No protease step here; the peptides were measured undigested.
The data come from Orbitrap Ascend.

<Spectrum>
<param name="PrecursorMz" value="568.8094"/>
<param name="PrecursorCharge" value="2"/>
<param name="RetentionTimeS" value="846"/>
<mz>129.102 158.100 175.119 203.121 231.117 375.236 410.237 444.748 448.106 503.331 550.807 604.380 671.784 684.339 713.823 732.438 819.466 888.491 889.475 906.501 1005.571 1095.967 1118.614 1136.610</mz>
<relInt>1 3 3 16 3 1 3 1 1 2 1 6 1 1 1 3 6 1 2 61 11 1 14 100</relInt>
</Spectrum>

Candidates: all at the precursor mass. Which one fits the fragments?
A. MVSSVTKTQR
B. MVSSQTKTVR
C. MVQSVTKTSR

B: MVSSQTKTVR. How many b and y ions does each candidate match? 7 for A, 10 for B and 4 for C.

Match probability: 0.99
Fragment matches:
175.12 → y1
375.24 → y3
503.33 → y4
604.38 → y5
732.44 → y6
819.47 → y7
410.24 → y7 2+
906.50 → y8
1005.57 → y9
231.12 → b2
888.49 → y8-H2O
889.48 → y8-NH3
444.75 → y8-H2O 2+
203.12 → a2
1136.61 → parent